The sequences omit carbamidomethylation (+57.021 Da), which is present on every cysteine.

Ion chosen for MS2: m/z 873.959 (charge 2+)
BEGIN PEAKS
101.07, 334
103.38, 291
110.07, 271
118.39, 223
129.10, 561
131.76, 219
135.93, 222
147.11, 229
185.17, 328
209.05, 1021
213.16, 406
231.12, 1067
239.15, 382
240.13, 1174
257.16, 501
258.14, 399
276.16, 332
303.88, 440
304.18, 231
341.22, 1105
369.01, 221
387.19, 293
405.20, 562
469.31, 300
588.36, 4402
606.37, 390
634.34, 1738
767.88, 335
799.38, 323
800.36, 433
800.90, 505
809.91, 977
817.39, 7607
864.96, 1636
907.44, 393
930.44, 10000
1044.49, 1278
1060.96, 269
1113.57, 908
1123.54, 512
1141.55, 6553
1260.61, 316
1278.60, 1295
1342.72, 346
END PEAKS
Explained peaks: y(1)+ = 147.11, y(2)+ = 276.16, y(3)+ = 405.20, y(5)+ = 634.34, y(8)+ = 907.44, y(9)+ = 1044.49, y(10)+ = 1141.55, y(11)+ = 1278.60, y(13)++ = 767.88, b(2)+ = 213.16, b(3)+ = 341.22, b(4)+ = 469.31, b(5)+ = 606.37, b(10)+ = 1113.57, b(12)+ = 1342.72, b(14)++ = 800.90, y(1)-H2O+ = 129.10, y(2)-H2O+ = 258.14, y(3)-H2O+ = 387.19, y(10)-H2O+ = 1123.54, y(11)-H2O+ = 1260.61, b(5)-H2O+ = 588.36, a(2)+ = 185.17, precursor-H2O++ = 864.96, int(QK) = 257.16, imm(Q) = 101.07, imm(H) = 110.07
Top hit: IVQKHPHTGDTKEEK
Estimated confidence: near certain, 99%
Chemical formula: C75H123N23O25; Intensity explained: 51%; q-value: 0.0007; Measured neutral mass: 1745.903 Da; Order not shown by the fragments: I1-V2, T8-D10, T11-K12

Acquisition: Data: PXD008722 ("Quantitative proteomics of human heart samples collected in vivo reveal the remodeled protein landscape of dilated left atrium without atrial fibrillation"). The sample was obtained from Homo sapiens. Recorded for this sample: material: right atrium biopsy; clinical group: mitral valve regurgitation; fraction: 1. Enzyme used for proteolysis: trypsin. Instrument: Q Exactive; fragmentation: HCD.